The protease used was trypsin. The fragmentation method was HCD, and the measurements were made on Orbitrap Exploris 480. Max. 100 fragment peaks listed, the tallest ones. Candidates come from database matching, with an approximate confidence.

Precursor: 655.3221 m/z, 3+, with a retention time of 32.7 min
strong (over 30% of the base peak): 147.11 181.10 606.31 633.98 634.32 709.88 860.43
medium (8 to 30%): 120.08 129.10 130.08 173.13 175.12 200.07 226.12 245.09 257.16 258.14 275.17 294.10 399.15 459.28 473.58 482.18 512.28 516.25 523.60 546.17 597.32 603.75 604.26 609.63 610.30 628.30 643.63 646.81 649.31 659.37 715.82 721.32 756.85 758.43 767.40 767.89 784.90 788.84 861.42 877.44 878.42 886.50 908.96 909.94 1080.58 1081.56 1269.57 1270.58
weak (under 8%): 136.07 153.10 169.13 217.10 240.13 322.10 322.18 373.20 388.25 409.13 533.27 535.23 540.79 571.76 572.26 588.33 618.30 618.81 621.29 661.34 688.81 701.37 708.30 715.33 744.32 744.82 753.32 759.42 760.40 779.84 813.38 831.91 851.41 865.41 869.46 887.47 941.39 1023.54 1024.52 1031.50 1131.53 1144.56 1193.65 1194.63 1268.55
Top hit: M[Oxidation]PGEDPQLGHQVAEALQK [firm, 99%]
Elemental formula: C83H134N24O29S | Theoretical neutral mass: 1962.9469 Da | Precursor mass error: -1.2 ppm | Bond coverage: 16 of 17 | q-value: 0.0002 | Precursor neutral mass: 1962.944 Da | Order not fixed by the main ion series: P6-Q7
Peak labels:
y1-H2O: 129.10
y1-NH3: 130.08
y1: 147.11
b2-CH4SO: 181.10
a2: 217.10
b2: 245.09
y2-H2O: 257.16
y2-NH3: 258.14
y2: 275.17
y3: 388.25
int. PGED: 399.15
y4: 459.28
y9^2+: 512.28
y10^2+: 540.79
b5: 546.17
y5: 588.33
y11^2+: 597.32
b11^2+: 603.75
y17^3+: 606.31
precursor-CH4SO^3+: 633.98
precursor-CH4SO^3+ isotope: 634.32
precursor-H2O^3+: 649.31
y6: 659.37
int. PQLGHQ: 661.34
b13^2+: 688.81
y13-NH3^2+: 701.37
y13^2+: 709.88
b14-H2O^2+: 744.32
b14-NH3^2+: 744.82
b14^2+: 753.32
y7: 758.43
y14^2+: 767.40
b15-H2O^2+: 779.84
b15^2+: 788.84
y15^2+: 831.91
y16-H2O^2+: 851.41
y16^2+: 860.43
y8-NH3: 869.46
y8: 886.50
y17^2+: 908.96
b9: 941.39
y9: 1023.54
y10: 1080.58
y11: 1193.65